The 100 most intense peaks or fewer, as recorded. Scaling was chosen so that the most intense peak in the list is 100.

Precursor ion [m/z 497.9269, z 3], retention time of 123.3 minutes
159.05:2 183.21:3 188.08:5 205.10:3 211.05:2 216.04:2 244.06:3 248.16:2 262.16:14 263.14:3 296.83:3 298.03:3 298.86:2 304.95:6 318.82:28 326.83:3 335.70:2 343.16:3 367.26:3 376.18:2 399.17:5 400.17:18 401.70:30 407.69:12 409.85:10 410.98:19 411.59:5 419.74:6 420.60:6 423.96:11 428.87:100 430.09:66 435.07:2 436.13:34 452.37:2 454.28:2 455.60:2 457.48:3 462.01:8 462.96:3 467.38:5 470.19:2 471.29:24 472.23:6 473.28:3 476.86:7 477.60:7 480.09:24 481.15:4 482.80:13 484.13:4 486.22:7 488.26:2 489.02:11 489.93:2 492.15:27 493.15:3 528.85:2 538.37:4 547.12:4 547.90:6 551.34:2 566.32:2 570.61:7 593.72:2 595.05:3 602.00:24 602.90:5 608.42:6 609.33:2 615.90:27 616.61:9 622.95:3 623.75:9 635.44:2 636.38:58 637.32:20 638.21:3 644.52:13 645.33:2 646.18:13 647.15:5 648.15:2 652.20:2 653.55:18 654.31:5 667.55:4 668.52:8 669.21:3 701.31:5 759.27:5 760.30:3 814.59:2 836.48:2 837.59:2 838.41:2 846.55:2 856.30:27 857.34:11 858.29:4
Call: [TMT6plex]-LGVHPLSC[Carbamidomethyl]HGW
Match confidence: 99%
Also possible: none found
Elemental formula: C65[13C]4H103N18[15N]O16S | Calculated mass: 1490.7655 Da | Precursor mass error: -4.5 ppm | Matched intensity: 47% | Bonds covered: 8 of 10 | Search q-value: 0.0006 | Cleavage: one end was not made by the enzyme | Order not shown by the fragments: V3-H4, S7-C8
Matched peaks: 159.05 -> immonium W; 205.10 -> y1+; 244.06 -> y2-H2O+; 262.16 -> y2+; 318.82 -> b4++; 343.16 -> b1+; 399.17 -> y3+; 400.17 -> b2+; 410.98 -> b9+++; 423.96 -> b6++; 428.87 -> y7++; 471.29 -> a3+; 492.15 -> p-H2O+++; 615.90 -> b9++; 636.38 -> b4+; 637.32 -> b4+ isotope; 644.52 -> b10++; 646.18 -> y5+; 647.15 -> y5+ isotope; 759.27 -> y6+; 760.30 -> y6+ isotope; 856.30 -> y7+; 857.34 -> y7+ isotope

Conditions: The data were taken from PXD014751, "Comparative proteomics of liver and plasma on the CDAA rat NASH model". Organism of origin: Rattus norvegicus. Sample conditions: strain: Han Wistar (RjHan:WI); time: 12 weeks on diet; diet: CDAA and CSAA animals mixed in one TMT plex. Protease used: trypsin. The fragmentation method was CID, and the measurements were made on Orbitrap Fusion Lumos. Fragment m/z values are accurate only to about 0.5.